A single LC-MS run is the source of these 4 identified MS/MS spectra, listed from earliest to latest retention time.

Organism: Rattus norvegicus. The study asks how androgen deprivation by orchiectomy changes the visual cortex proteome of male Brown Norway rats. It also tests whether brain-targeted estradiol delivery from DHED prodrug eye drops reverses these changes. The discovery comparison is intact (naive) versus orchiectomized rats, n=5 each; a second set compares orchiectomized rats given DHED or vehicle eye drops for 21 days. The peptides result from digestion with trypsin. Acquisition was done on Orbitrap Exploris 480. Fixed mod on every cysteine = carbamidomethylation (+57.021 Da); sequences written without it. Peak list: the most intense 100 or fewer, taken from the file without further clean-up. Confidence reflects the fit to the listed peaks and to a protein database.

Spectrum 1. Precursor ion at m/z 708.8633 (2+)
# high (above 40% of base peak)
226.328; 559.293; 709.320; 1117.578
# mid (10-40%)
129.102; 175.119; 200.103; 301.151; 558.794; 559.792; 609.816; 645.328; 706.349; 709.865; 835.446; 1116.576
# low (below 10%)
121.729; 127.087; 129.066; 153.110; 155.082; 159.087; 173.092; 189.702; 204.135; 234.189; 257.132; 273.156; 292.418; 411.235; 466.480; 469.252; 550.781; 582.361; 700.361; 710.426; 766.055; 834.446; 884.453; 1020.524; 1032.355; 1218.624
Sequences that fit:
- GAATPGQKGTSNATR [90%]
Modified residues: none
Bonds covered: 6 of 14
Peak labels: b2 = 129.066, y1 = 175.119, b3 = 200.103, a4 = 273.156, b4 = 301.151, internal-PGQK = 411.235, y11++ = 558.794, y7 = 706.349, y8 = 834.446, y11 = 1116.576

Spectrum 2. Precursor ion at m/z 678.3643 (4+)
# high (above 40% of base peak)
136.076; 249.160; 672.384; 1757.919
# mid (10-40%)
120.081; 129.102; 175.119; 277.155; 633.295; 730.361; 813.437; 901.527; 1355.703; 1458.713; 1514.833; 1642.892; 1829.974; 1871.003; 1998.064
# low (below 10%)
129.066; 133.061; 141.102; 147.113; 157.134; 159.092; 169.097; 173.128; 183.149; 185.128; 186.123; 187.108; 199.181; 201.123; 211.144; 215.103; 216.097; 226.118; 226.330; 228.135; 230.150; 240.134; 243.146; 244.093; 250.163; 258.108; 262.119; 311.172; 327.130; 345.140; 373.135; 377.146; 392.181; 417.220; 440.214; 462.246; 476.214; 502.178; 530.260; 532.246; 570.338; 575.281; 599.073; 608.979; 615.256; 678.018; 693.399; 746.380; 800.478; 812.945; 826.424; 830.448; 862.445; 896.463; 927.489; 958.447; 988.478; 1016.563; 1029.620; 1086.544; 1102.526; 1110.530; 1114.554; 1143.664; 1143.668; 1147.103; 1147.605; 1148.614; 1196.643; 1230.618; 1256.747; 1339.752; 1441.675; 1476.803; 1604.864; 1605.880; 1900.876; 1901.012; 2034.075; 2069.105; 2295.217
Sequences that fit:
- GAESILAAPAPQQHQERPGAVAIGSVR [90%]
Modified residues: none
Bonds covered: 12 of 26
Peak labels: b2 = 129.066, y1 = 175.119, b3 = 258.108, b4-H2O = 327.130, b4 = 345.140, b5-H2O = 440.214, b23++ = 1147.103, b23++ M+1 = 1147.605, y13 = 1339.752, y14 = 1476.803, y15 = 1604.864, y15 M+1 = 1605.880, y17 = 1829.974, y18 = 1901.012, y19 = 1998.064, y20 = 2069.105
Another precursor seems to contribute: YIDQEELNKTKPIWTR, charge 3, m/z 678.69; its peaks: b2 = 277.155, b3 = 392.181, y3 = 462.246, y5 = 672.384, y6 = 800.478, y7 = 901.527, y8 = 1029.620, y9 = 1143.664, y10 = 1256.747, y12 = 1514.833, y13 = 1642.892, y14 = 1757.919, y15 = 1871.003

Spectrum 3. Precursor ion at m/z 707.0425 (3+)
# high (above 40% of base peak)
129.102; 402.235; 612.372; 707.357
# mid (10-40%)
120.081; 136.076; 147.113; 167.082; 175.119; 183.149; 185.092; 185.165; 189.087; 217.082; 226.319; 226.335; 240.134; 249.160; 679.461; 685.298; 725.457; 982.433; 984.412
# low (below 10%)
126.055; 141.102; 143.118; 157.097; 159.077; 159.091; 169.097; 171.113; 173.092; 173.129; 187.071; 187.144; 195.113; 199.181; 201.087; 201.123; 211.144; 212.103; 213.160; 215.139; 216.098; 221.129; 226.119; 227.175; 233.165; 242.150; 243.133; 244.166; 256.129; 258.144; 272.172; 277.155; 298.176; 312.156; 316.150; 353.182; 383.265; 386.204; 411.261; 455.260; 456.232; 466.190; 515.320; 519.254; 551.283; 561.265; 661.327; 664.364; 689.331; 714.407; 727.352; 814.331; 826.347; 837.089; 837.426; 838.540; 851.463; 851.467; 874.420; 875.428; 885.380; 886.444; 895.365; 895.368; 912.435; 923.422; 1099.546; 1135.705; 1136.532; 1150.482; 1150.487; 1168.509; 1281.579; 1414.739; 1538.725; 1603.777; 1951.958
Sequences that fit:
- TSNSQHGNSAPSLLIPLPGTK [99%]
Modified residues: none
Bonds covered: 10 of 20
Peak labels: y1-H2O = 129.102, y1 = 147.113, b2 = 189.087, y5-H2O++ = 249.160, internal-SAP = 256.129, y6-NH3++ = 298.176, y4 = 402.235, y8-NH3++ = 411.261, y5 = 515.320, y6 = 612.372, y7 = 725.457, b8 = 826.347, y8 = 838.540, b9-H2O = 895.365, b10 = 984.412, y11 = 1135.705, b12-H2O = 1150.487, b12 = 1168.509, b13 = 1281.579

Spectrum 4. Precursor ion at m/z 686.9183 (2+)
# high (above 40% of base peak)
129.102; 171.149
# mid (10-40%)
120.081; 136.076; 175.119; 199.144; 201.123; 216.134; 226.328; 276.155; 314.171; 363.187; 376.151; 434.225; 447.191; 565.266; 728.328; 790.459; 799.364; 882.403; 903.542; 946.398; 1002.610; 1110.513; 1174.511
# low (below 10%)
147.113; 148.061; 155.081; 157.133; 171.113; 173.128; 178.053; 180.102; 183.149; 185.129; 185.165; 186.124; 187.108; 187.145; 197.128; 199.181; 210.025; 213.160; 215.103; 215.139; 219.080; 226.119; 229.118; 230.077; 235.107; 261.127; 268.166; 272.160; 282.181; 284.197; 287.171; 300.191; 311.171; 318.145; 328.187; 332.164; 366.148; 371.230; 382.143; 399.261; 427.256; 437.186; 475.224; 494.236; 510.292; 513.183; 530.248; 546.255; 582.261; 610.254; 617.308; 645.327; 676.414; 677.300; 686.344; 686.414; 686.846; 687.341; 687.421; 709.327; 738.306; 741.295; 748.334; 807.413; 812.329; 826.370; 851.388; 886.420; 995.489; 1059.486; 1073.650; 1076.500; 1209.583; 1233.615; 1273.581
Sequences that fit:
- VSLAVLNPYIKR [90%]
Modified residues: none
Bonds covered: 7 of 11
Peak labels: Imm-Y = 136.076, y1 = 175.119, b2 = 187.108, b3-H2O = 282.181, b3 = 300.191, b4 = 371.230, y5 = 676.414, y6 = 790.459, y7 = 903.542, y8 = 1002.610, y9 = 1073.650
Another precursor seems to contribute: VVDLM(+15.99)AYMASKE, charge 2, m/z 686.83; its peaks: y1 = 148.061, b2 = 199.144, y2 = 276.155, b3 = 314.171, y3 = 363.187, b4 = 427.256, y4 = 434.225, y5 = 565.266, b6 = 645.327, y6 = 728.328, y7 = 799.364, y8 = 946.398, y9 = 1059.486, y10 = 1174.511, y11 = 1273.581